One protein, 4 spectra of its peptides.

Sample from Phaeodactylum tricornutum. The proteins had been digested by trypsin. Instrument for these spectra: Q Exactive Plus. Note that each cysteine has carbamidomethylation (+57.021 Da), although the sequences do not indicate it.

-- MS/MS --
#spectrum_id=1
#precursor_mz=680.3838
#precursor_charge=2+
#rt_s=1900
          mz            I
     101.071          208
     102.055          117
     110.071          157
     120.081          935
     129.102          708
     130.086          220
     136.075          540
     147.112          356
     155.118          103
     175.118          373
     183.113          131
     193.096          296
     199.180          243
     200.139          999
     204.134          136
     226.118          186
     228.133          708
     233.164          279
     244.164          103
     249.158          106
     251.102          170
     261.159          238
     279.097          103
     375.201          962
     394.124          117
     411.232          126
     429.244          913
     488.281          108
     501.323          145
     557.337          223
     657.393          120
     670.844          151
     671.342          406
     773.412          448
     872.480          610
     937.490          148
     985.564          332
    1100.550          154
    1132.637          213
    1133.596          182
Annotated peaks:
y1	147.112
y2	204.134
y4	429.244
y5	557.337
y7	773.412
y8	872.480
y9	985.564
y10	1132.637
b2	228.133
b3	375.201
b4	488.281
y1-H2O	129.102
y1-NH3	130.086
y4-H2O	411.232
a2	200.139
internal PQ	226.118
internal LF-CO	233.164
internal LF	261.159
Imm-Q	101.071
Imm-E	102.055
Imm-F	120.081
Top candidate: NLFIVSEKPQGK
Reliability: firm

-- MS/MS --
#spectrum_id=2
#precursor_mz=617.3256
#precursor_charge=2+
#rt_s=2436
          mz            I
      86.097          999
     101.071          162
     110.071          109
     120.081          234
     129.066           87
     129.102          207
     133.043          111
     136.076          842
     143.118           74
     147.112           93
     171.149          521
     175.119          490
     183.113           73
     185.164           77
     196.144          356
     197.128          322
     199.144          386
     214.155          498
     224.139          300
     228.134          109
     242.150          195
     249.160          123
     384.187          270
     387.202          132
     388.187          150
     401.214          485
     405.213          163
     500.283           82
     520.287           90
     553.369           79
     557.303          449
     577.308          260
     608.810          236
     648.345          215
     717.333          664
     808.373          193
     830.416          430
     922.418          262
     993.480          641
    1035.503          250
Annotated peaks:
y1	175.119
y4	520.287
y5	577.308
y6	648.345
y7	808.373
y8	922.418
y9	1035.503
b2	199.144
a2	171.149
p-NH3 2+	608.810
Imm-L/I	86.097
Imm-F	120.081
Imm-C(cam)	133.043
Top candidate: VVLNCAGPFTR
Reliability: firm

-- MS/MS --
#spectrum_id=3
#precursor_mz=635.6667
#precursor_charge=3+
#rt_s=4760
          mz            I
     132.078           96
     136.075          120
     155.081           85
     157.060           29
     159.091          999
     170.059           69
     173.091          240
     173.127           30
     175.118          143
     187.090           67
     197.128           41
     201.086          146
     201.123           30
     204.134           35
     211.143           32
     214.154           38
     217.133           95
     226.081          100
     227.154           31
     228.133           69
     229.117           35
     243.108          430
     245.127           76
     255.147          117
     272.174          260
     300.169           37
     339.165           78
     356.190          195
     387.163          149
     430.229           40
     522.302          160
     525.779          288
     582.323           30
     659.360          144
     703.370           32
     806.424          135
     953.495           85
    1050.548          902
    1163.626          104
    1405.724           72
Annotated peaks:
y1	175.118
y4	522.302
y5	659.360
y6	806.424
y7	953.495
y8	1050.548
y8 2+	525.779
y9	1163.626
y9 2+	582.323
y11	1405.724
y11 2+	703.370
b2	201.086
b3	387.163
a2	173.091
internal SI-CO	173.127
internal SI	201.123
internal LP	211.143
internal PF-CO	217.133
internal IN	228.133
internal NQ	243.108
internal PF	245.127
internal WI-CO	272.174
internal WI	300.169
internal INQ	356.190
Imm-W	159.091
Top candidate: AEWINQLPFFHSIFR
Reliability: firm

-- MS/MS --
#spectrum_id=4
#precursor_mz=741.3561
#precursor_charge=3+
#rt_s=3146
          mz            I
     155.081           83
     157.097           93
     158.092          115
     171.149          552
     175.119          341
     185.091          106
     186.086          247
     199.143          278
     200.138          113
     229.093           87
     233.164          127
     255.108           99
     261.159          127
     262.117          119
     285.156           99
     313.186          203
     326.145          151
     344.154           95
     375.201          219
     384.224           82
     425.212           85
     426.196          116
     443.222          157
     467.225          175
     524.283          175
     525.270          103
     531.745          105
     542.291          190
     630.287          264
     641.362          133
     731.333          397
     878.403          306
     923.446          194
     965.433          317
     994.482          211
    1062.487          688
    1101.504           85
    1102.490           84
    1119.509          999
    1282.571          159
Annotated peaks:
y1	175.119
y3	467.225
y4	630.287
y5	731.333
y6	878.403
y7	965.433
y8	1062.487
y8 2+	531.745
y9	1119.509
y10	1282.571
b2	199.143
b3	313.186
b4	384.224
b6	542.291
b7	641.362
y1-NH3	158.092
y9-H2O	1101.504
y9-NH3	1102.490
b6-H2O	524.283
b6-NH3	525.270
a2	171.149
internal GP	155.081
internal PS-CO	157.097
internal PS	185.091
internal NA	186.086
internal NN	229.093
internal VNA	285.156
internal NASA	344.154
Top candidate: VVNASAVANNYGPSFTYYER
Reliability: firm

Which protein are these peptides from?
Saccharopine dehydrogenase NADP binding domain-containing protein (PHATRDRAFT_41409, B7GE54).